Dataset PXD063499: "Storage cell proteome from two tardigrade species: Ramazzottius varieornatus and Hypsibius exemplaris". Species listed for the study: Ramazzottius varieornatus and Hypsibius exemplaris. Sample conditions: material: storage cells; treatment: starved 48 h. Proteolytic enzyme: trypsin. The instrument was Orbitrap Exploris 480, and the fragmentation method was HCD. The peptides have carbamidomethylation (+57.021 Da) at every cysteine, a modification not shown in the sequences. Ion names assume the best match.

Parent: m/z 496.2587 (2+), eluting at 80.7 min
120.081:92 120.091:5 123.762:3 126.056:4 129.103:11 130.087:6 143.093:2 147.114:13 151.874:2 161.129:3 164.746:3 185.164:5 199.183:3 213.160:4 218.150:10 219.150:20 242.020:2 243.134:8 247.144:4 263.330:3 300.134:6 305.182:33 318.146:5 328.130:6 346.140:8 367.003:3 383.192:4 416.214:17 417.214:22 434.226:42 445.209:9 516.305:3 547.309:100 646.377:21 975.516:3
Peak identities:
y1 +K	147.114
y2 +A	218.150
y3 +S	305.182
y4 +E	434.226
y5 +I	547.309
y6 +V	646.377
b3 +[Gln->pyro-Glu]-QSF	346.140
b4 +V	445.209
y1-H2O	129.103
y1-NH3	130.087
y4-H2O	416.214
b3-H2O	328.130
a3	318.146
a4	417.214
int VI-CO	185.164
int VI	213.160
int FV-CO	219.150
int IE	243.134
int FV	247.144
F immonium	120.081
Hits:
#1 [Gln->pyro-Glu]-QSFVIESAK (confidence 0.99)
Modified residues: cyclisation to pyroglutamate on the N-terminus
Elemental formula: C45H70N10O15
Monoisotopic mass: 990.5022 Da
Backbone bonds with an ion: 6 of 8
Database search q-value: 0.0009
Source protein: Vitellogenin (RvY_01318-1, A0A1D1UN12)
Residues: 309-317
Taxon: Ramazzottius varieornatus
Measured neutral mass: 990.503 Da
Residues the ladder does not order: Q1-F3